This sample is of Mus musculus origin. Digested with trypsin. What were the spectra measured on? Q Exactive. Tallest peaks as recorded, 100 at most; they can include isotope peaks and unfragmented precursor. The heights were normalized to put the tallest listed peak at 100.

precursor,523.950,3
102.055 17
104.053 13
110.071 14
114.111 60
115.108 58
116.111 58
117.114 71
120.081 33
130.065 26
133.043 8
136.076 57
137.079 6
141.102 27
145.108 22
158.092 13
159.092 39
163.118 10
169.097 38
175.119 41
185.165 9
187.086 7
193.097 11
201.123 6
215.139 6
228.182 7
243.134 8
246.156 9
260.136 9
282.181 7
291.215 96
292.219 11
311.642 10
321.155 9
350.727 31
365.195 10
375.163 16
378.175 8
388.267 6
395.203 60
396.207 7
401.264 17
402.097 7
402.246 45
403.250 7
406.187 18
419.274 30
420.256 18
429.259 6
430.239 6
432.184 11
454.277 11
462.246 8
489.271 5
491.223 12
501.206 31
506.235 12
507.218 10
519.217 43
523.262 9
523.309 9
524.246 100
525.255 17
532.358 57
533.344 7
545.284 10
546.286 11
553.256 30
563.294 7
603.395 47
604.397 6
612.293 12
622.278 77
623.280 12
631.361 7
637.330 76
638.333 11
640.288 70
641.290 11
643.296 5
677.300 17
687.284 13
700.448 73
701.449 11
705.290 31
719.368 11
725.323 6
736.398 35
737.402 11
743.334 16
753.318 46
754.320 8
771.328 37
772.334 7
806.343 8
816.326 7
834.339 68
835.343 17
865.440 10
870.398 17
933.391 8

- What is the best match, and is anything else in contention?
  - (itraq4)-TC(cam)FSMVPALQK(itraq4), probability 99%

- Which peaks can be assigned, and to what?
  imm. M: 104.053
tag reporter: 114.111
tag reporter: 115.108
tag reporter: 116.111
tag reporter: 117.114
imm. F: 120.081
imm. C(cam): 133.043
intact tag: 145.108
b1+: 246.156
PAL internal: 282.181
y1+: 291.215
y1+ isotope: 292.219
y5++: 350.727
y2-H2O+: 401.264
y2-NH3+: 402.246
y2-NH3+ isotope: 403.250
b2+: 406.187
y2+: 419.274
y3+: 532.358
b3+: 553.256
y4+: 603.395
y4+ isotope: 604.397
a4+: 612.293
b4-H2O+: 622.278
b4-H2O+ isotope: 623.280
b4+: 640.288
b4+ isotope: 641.290
y5+: 700.448
y5+ isotope: 701.449
a5+: 743.334
b5-H2O+: 753.318
b5-H2O+ isotope: 754.320
b5+: 771.328
b5+ isotope: 772.334
b6+: 870.398

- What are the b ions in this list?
  b1, b2, b3, b4, b5 and b6.

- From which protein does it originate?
  Isochorismatase domain-containing protein 2A (Isoc2a, P85094), residues 83 to 93.

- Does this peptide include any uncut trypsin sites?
  Zero missed sites.

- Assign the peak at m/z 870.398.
  The ion at m/z 870.398 is b6+, corresponding to the first 6 residues (TCFSMV), charge 1+.